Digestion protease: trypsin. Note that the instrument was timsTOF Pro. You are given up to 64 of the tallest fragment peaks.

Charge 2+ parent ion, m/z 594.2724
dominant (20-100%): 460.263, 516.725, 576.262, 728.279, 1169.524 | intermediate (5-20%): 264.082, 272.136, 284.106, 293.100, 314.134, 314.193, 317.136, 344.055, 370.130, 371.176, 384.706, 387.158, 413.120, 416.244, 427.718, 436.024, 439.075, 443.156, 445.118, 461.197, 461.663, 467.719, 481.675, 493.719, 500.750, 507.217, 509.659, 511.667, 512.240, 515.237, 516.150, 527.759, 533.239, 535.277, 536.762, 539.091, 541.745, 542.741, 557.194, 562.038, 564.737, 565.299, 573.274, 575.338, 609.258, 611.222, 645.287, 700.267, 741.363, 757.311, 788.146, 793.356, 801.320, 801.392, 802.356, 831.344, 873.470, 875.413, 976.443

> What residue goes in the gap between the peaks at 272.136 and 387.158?
Gap: 115.022 | Match: aspartate (D) | Residue mass: 115.027

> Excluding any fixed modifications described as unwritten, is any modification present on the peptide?
No modifications to list.

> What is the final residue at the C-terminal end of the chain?
Arginine (R).

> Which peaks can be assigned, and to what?
y3+ +ERR 460.26, y6+ +PED 801.39, y8++ +RD 536.76, b2+ +DR 272.14, b3+ +D 387.16, b6+ +PED 728.28, b8++ +ER 507.22, y2-NH3+ 314.19, y8-H2O++ 527.76, b3-NH3+ 370.13

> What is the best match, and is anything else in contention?
DRDPEDERR
Match confidence: high